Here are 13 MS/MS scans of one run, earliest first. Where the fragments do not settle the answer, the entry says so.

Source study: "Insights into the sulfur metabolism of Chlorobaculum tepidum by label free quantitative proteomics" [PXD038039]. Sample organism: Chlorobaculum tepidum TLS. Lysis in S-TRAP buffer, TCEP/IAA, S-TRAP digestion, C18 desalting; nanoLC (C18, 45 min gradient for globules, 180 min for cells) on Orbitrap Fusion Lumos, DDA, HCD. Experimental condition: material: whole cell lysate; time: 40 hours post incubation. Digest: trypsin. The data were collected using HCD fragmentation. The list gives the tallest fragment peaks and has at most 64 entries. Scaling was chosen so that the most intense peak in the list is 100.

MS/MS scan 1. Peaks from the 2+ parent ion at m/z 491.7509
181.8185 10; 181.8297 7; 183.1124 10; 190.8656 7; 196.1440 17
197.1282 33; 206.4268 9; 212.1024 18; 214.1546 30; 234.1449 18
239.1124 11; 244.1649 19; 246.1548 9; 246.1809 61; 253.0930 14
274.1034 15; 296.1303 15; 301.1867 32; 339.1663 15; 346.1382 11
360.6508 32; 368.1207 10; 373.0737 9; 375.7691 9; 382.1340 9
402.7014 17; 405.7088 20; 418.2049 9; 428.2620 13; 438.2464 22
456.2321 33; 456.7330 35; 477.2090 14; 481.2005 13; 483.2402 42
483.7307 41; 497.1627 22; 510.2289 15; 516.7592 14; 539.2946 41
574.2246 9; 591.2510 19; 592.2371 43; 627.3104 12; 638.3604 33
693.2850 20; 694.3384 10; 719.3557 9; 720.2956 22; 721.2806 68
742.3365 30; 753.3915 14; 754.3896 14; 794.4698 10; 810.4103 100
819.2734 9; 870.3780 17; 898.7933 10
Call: ATGDVTHGPK (99%)
Precursor mass error: -0.7 ppm
Matched intensity: 34%
Peptide ends: one end was not made by the enzyme
Interpreted peaks: 244.16 y2 | 301.19 y3 | 438.25 y4 | 539.29 y5 | 638.36 y6 | 753.39 y7 | 810.41 y8 | 405.71 y8++ | 456.23 y9++ | 212.10 b3-H2O | 483.24 prec-NH3++ | 274.10 int TGD | 456.73 y9++ isotope

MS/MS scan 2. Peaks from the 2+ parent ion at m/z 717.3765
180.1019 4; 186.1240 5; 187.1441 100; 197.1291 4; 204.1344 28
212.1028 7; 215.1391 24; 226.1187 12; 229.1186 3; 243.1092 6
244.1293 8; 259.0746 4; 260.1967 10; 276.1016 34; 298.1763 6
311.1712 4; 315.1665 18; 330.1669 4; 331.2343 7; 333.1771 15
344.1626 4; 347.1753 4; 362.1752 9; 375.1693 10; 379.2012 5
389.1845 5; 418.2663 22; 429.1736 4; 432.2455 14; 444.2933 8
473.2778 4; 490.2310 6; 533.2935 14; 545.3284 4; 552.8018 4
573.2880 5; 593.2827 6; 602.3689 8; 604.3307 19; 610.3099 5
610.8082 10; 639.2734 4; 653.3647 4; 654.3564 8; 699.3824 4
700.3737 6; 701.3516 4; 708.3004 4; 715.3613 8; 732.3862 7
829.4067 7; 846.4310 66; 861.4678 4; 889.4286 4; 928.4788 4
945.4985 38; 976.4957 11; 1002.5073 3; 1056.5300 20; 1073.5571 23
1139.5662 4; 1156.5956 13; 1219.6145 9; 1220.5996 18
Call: TIDKDNTTIVEGK (99%)
Precursor mass error: -1.7 ppm
Matched intensity: 35%
Peptide ends: one end was not made by the enzyme
Interpreted peaks: 204.13 y2 | 333.18 y3 | 432.25 y4 | 545.33 y5 | 861.47 y8 | 976.50 y9 | 552.80 y10++ | 1219.61 y11 | 610.31 y11++ | 215.14 b2 | 330.17 b3 | 573.29 b5 | 889.43 b8 | 1002.51 b9 | 186.12 y2-H2O | 315.17 y3-H2O | 197.13 b2-H2O | 187.14 a2

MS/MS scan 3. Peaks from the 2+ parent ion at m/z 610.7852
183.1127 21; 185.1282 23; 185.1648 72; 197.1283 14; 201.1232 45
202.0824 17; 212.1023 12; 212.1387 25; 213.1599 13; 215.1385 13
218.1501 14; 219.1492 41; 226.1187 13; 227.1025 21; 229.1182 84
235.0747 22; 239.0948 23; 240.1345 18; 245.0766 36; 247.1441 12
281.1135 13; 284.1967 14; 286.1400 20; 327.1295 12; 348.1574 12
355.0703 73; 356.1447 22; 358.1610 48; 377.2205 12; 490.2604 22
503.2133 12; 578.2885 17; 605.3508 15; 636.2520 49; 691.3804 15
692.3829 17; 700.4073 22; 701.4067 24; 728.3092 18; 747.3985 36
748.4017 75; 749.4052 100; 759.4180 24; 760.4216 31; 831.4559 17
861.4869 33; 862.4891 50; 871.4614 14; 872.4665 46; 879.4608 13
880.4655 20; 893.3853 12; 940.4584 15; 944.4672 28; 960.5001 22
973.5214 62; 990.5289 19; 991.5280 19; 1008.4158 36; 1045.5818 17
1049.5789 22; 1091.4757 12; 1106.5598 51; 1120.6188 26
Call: VLDEKPEEFD (55%)
Interpreted peaks: 281.11 y2 | 636.25 y5 | 893.39 y7 | 1008.42 y8 | 213.16 b2 | 940.46 b8 | 185.16 a2

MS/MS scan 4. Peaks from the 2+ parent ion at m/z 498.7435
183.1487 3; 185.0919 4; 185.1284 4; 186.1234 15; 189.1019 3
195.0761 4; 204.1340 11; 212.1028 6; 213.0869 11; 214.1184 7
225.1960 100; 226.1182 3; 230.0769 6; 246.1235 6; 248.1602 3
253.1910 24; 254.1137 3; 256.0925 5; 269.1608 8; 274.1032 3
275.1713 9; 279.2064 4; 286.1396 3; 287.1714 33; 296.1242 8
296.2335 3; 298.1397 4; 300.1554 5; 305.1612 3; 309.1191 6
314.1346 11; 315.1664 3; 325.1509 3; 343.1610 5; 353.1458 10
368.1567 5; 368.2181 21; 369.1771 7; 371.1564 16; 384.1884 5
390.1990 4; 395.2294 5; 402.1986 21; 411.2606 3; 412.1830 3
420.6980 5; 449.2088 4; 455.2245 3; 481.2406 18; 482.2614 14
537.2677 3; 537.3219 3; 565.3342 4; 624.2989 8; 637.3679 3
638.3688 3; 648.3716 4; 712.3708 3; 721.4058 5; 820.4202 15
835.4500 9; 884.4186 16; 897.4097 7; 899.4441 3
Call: VGS(-h2o)FSFDAGK (40%)
Interpreted peaks: 204.13 y2 | 275.17 y3 | 390.20 y4 | 537.27 y5 | 624.30 y6 | 420.70 y8++ | 897.41 y9 | 449.21 y9++ | 226.12 b3 | 186.12 y2-H2O | 412.18 y8-NH3++

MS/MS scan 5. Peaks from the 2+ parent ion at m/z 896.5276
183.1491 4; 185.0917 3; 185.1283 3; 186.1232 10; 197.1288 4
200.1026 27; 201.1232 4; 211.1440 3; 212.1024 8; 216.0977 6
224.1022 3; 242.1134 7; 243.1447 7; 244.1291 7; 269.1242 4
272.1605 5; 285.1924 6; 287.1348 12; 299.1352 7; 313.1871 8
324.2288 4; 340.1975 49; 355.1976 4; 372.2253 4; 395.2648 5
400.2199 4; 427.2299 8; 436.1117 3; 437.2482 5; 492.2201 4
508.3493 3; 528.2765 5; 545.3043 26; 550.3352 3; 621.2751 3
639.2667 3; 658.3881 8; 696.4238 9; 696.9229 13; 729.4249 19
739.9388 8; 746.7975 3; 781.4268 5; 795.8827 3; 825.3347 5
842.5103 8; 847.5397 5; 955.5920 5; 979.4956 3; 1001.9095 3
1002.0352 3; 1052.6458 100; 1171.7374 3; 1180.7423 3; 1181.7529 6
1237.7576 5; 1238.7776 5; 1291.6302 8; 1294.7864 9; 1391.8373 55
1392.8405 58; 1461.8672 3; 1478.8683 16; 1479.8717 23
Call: GAALSPGGKPIIALPATTR at M+1 (99%)
Matched intensity: 85%
Interpreted peaks: 545.30 y5 | 658.39 y6 | 729.42 y7 | 842.51 y8 | 955.59 y9 | 1052.65 y10 | 1180.74 y11 | 1237.76 y12 | 1294.79 y13 | 1391.84 y14 | 696.42 y14++ | 1478.87 y15 | 739.94 y15++ | 200.10 b3 | 313.19 b4 | 400.22 b5 | 528.28 y5-NH3 | 285.19 a4 | 372.23 a5 | 183.15 int PI-CO | 185.09 int SP | 185.13 int AL | 186.12 int GK | 201.12 int LS | 211.14 int PI | 212.10 int PGG | 224.10 int SPG-H2O | 242.11 int SPG | 243.14 int GGK | 272.16 int ALS | 299.14 int SPGG | 324.23 int PII | 340.20 int PGGK | 355.20 int LSPG | 395.26 int PIIA | 437.25 int PGGKP | 508.35 int PIIAL | 550.34 int PGGKPI | 696.92 y14++ isotope | 1181.75 y11 isotope | 1392.84 y14 isotope | 1479.87 y15 isotope

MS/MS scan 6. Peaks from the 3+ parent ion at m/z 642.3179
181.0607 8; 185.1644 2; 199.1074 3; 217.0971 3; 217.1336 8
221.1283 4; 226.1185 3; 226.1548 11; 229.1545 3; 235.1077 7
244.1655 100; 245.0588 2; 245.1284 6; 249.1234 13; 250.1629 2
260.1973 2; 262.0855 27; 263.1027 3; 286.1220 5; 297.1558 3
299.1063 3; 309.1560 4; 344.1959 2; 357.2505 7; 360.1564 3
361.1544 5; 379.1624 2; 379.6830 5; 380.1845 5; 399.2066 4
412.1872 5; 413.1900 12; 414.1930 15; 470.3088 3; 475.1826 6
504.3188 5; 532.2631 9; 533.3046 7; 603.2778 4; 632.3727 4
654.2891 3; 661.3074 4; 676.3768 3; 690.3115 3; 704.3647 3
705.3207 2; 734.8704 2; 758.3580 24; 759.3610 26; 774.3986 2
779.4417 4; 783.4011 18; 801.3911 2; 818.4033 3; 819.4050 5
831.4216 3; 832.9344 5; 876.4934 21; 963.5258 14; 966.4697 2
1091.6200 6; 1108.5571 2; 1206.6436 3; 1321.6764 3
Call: YQSPQTIYAIPEGGWGR at M+2 (80%)
Interpreted peaks: 532.26 y5 | 661.31 y6 | 758.36 y7 | 379.68 y7++ | 379.16 b3 | 705.32 b6 | 818.40 b7 | 361.15 b3-H2O | 380.18 y7++ isotope | 759.36 y7 isotope | 819.41 b7 isotope

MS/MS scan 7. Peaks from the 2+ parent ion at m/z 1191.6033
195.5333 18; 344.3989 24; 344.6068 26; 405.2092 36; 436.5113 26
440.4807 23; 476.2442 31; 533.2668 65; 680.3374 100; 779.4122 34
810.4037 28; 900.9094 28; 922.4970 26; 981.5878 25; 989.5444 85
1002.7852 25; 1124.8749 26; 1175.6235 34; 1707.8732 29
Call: KDDTTLYLEQGQPLVFGANGSK at M+1 (90%)
Matched intensity: 55%
Interpreted peaks: 405.21 y4 | 476.24 y5 | 533.27 y6 | 680.34 y7 | 779.41 y8 | 989.54 y10 | 1707.87 y16

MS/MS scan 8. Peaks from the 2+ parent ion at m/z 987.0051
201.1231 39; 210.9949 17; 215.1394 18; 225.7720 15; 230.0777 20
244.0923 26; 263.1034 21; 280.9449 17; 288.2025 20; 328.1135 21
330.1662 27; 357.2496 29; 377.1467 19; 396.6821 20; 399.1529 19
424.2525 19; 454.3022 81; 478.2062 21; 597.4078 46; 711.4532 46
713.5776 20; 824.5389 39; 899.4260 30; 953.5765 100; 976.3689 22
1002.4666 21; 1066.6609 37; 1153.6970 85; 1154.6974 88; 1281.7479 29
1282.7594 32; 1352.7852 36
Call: FDNEDAQSIEINPLVIR (99%)
Precursor mass error: +2.8 ppm
Matched intensity: 67%
Peptide ends: one end was not made by the enzyme
Interpreted peaks: 288.20 y2 | 597.41 y5 | 711.45 y6 | 824.54 y7 | 953.58 y8 | 1066.66 y9 | 1153.70 y10 | 1281.75 y11 | 1352.79 y12 | 263.10 b2 | 377.15 b3 | 201.12 int SI | 230.08 int DN | 244.09 int NE | 330.17 int SIE | 424.25 int NPLV | 1154.70 y10 isotope | 1282.76 y11 isotope

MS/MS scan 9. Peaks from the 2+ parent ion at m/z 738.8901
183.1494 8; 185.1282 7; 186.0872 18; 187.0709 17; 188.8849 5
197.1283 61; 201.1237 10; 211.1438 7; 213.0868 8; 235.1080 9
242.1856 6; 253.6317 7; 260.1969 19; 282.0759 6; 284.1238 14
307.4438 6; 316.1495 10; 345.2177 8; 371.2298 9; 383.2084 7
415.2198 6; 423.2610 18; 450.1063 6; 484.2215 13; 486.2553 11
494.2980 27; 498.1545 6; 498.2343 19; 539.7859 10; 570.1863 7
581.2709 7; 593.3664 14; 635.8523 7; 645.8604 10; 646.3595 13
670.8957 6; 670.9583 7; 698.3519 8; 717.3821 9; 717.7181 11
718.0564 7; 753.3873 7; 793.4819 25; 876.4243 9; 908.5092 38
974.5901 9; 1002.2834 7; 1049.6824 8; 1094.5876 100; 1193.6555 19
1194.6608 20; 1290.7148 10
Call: GEPVWDTVVAYLK (99%)
Precursor mass error: -0.3 ppm
Matched intensity: 68%
Peptide ends: one end was not made by the enzyme
Interpreted peaks: 260.20 y2 | 423.26 y3 | 494.30 y4 | 593.37 y5 | 793.48 y7 | 908.51 y8 | 1094.59 y9 | 1193.66 y10 | 1290.71 y11 | 645.86 y11++ | 187.07 b2 | 284.12 b3 | 242.19 y2-H2O | 197.13 int PV | 201.12 int TV | 235.11 int AY | 316.15 int DTV | 371.23 int TVVA | 383.21 int PVW | 415.22 int DTVV | 498.23 int PVWD | 698.35 int PVWDTV | 646.36 y11++ isotope | 1194.66 y10 isotope

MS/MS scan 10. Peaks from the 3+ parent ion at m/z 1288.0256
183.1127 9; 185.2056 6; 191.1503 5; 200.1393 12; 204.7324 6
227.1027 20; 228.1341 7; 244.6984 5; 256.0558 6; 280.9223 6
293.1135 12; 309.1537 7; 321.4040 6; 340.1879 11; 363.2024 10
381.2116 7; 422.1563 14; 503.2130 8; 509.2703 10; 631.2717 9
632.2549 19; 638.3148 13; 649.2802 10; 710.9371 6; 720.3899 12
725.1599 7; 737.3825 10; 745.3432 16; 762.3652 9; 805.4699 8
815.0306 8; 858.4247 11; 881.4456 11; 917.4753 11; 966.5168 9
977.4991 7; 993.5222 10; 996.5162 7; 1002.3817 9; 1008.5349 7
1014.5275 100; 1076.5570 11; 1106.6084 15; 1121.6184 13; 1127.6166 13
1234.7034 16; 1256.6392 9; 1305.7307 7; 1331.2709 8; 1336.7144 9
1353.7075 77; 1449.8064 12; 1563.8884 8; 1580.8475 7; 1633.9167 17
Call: QVYEELLASGAIKPKPEIDEALLPELPPSVQEVMK at M+1 (60%)
Interpreted peaks: 917.48 y8 | 1014.53 y9 | 1127.62 y10 | 1353.71 y12 | 228.13 b2 | 649.28 b5 | 762.37 b6 | 309.15 y5-NH3++ | 996.52 y9-H2O | 503.21 b4-NH3 | 631.27 b5-H2O | 632.25 b5-NH3 | 745.34 b6-NH3 | 858.42 b7-NH3 | 200.14 a2 | 363.20 a3 | 227.10 int PE | 293.11 int YE | 340.19 int PEI | 381.21 int PPSV | 422.16 int YEE | 509.27 int PPSVQ | 638.31 int PPSVQE

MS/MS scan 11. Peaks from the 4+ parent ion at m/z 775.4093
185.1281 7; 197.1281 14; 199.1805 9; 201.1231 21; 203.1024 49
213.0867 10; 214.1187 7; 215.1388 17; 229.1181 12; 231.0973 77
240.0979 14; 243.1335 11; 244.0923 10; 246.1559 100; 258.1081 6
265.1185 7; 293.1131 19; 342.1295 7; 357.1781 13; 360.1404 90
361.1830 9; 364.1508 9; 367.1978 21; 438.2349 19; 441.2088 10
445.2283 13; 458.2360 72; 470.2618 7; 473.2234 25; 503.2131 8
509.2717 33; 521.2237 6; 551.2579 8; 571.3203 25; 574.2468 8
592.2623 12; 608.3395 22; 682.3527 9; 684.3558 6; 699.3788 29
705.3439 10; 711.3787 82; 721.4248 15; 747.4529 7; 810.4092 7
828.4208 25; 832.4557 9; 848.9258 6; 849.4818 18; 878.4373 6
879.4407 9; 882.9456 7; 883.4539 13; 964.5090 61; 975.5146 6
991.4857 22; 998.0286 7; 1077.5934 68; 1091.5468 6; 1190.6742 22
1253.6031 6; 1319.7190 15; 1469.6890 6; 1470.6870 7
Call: EVYEALKQEYTDKVLALLYEQLPDAR at M+1 (99%)
Matched intensity: 33%
Interpreted peaks: 246.16 y2 | 361.18 y3 | 458.24 y4 | 571.32 y5 | 699.38 y6 | 828.42 y7 | 991.49 y8 | 229.12 b2 | 521.22 b4 | 592.26 b5 | 705.34 b6 | 1253.60 b10 | 1469.69 b12 | 848.93 b14++ | 441.21 y4-NH3 | 682.35 y6-NH3 | 810.41 y7-H2O | 503.21 b4-H2O | 574.25 b5-H2O | 201.12 a2 | 364.15 int YEA | 1470.69 b12 isotope

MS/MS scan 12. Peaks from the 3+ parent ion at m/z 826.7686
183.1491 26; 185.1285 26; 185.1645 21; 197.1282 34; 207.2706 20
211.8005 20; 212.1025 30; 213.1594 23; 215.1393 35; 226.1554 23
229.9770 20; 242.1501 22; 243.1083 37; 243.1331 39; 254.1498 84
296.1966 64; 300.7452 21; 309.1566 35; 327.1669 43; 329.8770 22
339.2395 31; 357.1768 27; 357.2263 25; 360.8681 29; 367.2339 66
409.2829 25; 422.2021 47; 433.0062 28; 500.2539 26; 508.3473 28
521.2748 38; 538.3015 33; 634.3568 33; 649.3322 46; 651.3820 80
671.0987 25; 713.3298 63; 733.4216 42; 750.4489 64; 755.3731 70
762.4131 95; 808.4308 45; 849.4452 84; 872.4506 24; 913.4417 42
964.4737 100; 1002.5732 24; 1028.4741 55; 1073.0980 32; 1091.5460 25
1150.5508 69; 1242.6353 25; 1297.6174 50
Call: QNPVVIVPGVLFWDSLYEVM(ox)R at M+1 (90%)
Matched intensity: 59%
Interpreted peaks: 713.33 y5 | 913.44 y7 | 1028.47 y8 | 243.11 b2 | 538.30 b5 | 651.38 b6 | 750.45 b7 | 357.23 y3-CH4SO | 649.33 y5-CH4SO | 762.41 y6-CH4SO | 849.45 y7-CH4SO | 964.47 y8-CH4SO | 1150.55 y9-CH4SO | 1297.62 y10-CH4SO | 422.20 b4-NH3 | 521.27 b5-NH3 | 634.36 b6-NH3 | 733.42 b7-NH3 | 254.15 int VPG | 296.20 int PVV | 367.23 int IVPG | 409.28 int PVVI | 508.35 int PVVIV

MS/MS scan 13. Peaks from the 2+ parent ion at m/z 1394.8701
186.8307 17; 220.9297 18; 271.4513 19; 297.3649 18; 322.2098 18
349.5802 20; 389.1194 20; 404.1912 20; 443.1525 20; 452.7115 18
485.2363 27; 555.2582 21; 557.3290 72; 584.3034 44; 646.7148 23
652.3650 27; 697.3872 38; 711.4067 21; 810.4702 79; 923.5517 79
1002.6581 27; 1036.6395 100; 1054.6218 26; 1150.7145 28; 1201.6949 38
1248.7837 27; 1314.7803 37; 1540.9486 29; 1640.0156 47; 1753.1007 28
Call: GGQELVLILLIVLLLFGAQKLPELAK (90%)
Precursor mass error: +0.5 ppm
Matched intensity: 69%
Peptide ends: one end was not made by the enzyme
Interpreted peaks: 557.33 y5 | 1054.62 y10 | 1201.69 y11 | 1314.78 y12 | 1540.95 y14 | 1640.02 y15 | 1753.10 y16 | 485.24 b5 | 584.30 b6 | 697.39 b7 | 810.47 b8 | 923.55 b9 | 1036.64 b10 | 1248.78 b12 | 404.19 int FGAQ